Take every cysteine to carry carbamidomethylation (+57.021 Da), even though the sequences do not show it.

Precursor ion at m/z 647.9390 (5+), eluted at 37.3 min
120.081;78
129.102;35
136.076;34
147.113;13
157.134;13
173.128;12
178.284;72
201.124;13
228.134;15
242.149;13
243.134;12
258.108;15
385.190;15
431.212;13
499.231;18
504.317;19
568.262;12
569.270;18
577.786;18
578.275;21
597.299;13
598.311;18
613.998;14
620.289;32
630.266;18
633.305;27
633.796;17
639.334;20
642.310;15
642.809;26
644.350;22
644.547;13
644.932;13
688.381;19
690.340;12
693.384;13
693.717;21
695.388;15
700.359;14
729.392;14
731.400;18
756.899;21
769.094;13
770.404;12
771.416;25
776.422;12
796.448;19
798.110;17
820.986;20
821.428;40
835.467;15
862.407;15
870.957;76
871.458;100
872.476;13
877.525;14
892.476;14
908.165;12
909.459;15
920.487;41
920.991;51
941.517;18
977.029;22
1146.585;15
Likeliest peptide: QGGVHELSAFEQLVVELVRHDDSWPFLK
Conf.: 90%
Alternatives: none close
PTMs: none; Share of listed intensity explained: 46%; Backbone bonds with an ion: 9 of 27; Protein: Bromodomain adjacent to zinc finger domain protein 1A (Baz1a, O88379)
Assigned peaks: 147.113 y1 | 504.317 y4 | 700.359 y11²⁺ | 756.899 y12²⁺ | 821.428 y13²⁺ | 870.957 y14²⁺ | 920.487 y15²⁺ | 613.998 y15³⁺ | 977.029 y16²⁺ | 578.275 b11²⁺ | 642.310 b12²⁺ | 129.102 y1-H2O | 862.407 b9-NH3 | 431.212 b9-H2O²⁺ | 569.270 b11-H2O²⁺ | 633.305 b12-H2O²⁺ | 633.796 b12-NH3²⁺ | 690.340 b13-NH3²⁺ | 120.081 immonium F | 871.458 y14²⁺ iso1 | 920.991 y15²⁺ iso1

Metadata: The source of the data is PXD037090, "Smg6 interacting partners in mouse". This one is from Mus musculus. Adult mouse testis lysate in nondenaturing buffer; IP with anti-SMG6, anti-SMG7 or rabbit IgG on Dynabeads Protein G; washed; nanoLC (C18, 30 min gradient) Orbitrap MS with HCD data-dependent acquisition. Sample conditions: material: chromatoid body from testis; genotype: control (Smg6 floxed, Ngn3-Cre negative); extract: DDX4 immunoprecipitation (chromatoid body isolation). Proteins were subjected to digestion with trypsin. The fragmentation method was HCD, and the measurements were made on LTQ Orbitrap Elite.